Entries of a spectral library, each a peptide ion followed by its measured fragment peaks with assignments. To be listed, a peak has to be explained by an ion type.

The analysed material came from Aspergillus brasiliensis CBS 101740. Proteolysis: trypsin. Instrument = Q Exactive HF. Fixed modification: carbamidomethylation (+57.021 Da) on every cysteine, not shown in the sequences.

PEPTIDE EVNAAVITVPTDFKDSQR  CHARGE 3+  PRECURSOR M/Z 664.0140
m/z 143.119 y 92 ion int. AV-CO
m/z 158.092 y 82 ion y1-NH3
m/z 171.113 y 77 ion int. AV
m/z 175.119 y 291 ion y1
m/z 186.086 y 115 ion int. NA
m/z 187.143 y 341 ion int. IT-CO
m/z 201.123 y 342 ion a2
m/z 211.107 y 151 ion b2-H2O
m/z 215.139 y 191 ion int. IT
m/z 229.119 y 113 ion b2
m/z 257.124 y 135 ion int. NAA
m/z 296.196 y 131 ion int. VIT-H2O
m/z 314.208 y 72 ion int. VIT
m/z 325.149 y 300 ion b3-H2O
m/z 343.159 y 102 ion b3
m/z 356.194 y 74 ion int. VNAA
m/z 390.209 y 123 ion y3
m/z 396.186 y 191 ion b4-H2O
m/z 467.224 y 92 ion b5-H2O
m/z 505.234 y 62 ion y4
m/z 547.269 y 450 ion y9++
m/z 596.801 y 141 ion y10++
m/z 703.872 y 104 ion y12++
m/z 996.468 y 115 ion y8
m/z 1093.524 y 1000 ion y9
m/z 1192.572 y 112 ion y10
m/z 1293.631 y 152 ion y11
Assignment confidence: 99%

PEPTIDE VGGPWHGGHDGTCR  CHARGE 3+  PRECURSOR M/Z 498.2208
m/z 110.071 y 726 ion imm. H
m/z 112.086 y 156 ion imm. R-NH3
m/z 129.102 y 1000 ion a2
m/z 157.097 y 283 ion b2
m/z 159.091 y 228 ion imm. W
m/z 175.119 y 371 ion y1
m/z 186.120 y 135 ion a3
m/z 212.103 y 143 ion int. GGP
m/z 373.161 y 148 ion y6++
m/z 430.174 y 139 ion y8++
m/z 446.188 y 212 ion y12+++
m/z 493.217 y 607 ion y4
m/z 608.245 y 413 ion y5
m/z 640.275 y 157 ion y11++
m/z 697.294 y 862 ion y13++
m/z 859.353 y 717 ion y8
m/z 996.399 y 304 ion y9
Assignment confidence: 99%

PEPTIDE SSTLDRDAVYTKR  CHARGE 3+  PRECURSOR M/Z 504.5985
m/z 136.076 y 291 ion imm. Y
m/z 147.076 y 453 ion a2
m/z 175.070 y 295 ion b2
m/z 175.119 y 562 ion y1
m/z 284.165 y 220 ion y4++
m/z 404.263 y 223 ion y3
m/z 562.289 y 278 ion y9++
m/z 567.323 y 664 ion y4
m/z 618.833 y 447 ion y10++
m/z 669.363 y 1000 ion y11++
m/z 712.871 y 508 ion y12++
m/z 846.399 y 151 ion b8
Assignment confidence: 99%